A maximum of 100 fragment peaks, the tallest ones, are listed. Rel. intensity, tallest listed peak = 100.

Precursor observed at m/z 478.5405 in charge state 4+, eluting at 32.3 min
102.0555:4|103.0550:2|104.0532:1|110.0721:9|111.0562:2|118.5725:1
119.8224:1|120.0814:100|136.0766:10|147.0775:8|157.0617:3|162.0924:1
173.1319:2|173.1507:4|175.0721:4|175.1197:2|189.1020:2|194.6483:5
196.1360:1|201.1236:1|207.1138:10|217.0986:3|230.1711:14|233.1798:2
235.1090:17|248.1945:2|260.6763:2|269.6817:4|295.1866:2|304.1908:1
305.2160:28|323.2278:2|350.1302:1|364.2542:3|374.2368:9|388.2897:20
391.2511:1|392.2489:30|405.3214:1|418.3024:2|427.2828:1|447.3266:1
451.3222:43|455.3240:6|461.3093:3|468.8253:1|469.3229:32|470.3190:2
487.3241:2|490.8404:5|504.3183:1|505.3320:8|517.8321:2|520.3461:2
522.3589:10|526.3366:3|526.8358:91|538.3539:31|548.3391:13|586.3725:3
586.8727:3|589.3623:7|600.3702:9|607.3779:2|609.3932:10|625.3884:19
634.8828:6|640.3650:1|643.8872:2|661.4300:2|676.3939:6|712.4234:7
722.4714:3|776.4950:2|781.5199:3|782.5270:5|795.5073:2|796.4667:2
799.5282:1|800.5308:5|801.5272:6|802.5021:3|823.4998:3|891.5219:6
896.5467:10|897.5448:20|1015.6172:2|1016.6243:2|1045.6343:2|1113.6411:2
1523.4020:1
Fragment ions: 451.32 y_1, 538.35 y_2, 269.68 y_2++, 625.39 y_3, 712.42 y_4, 392.25 b_1, 505.33 b_2, 469.32 b_3++, 526.84 b_4++, 600.37 b_5++, 643.89 b_6++, 520.35 y_2-H2O, 260.68 y_2-H2O++, 607.38 y_3-H2O, 304.19 y_3-H2O++, 487.32 b_2-H2O, 517.83 b_4-H2O++, 634.88 b_6-H2O++, 364.25 a_1, 147.08 int(SS-CO), 157.06 int(SS-H2O), 175.07 int(SS), 207.11 int(FS-CO), 217.10 int(FS-H2O), 235.11 int(FS), 548.34 int(K(+304.21)D), 120.08 F immonium, 305.22 whole tag
First choice: (+304.21)-SLK(+304.21)DFSSSK(+304.21)
Confidence in the match: 0.99
PTMs: a TMTpro tag on the N-terminus, a TMTpro tag on K3 and a TMTpro tag on K9
Molecular formula: C67[13C]21H146N14[15N]6O25
Precursor mass error: +1.8 ppm
Share of listed intensity explained: 66%
Bond coverage: 8 of 8
From protein: Syntaxin-binding protein 1 (Stxbp1, O08599)
Protein positions: 306-314
Observed mass: 1910.133 Da
Order not fixed by the main ion series: none

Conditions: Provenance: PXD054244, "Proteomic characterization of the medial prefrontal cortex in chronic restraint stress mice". Sample origin: Mus musculus. Sample conditions: material: medial prefrontal cortex. The protease used was trypsin. The peptides were measured on Orbitrap Fusion Lumos.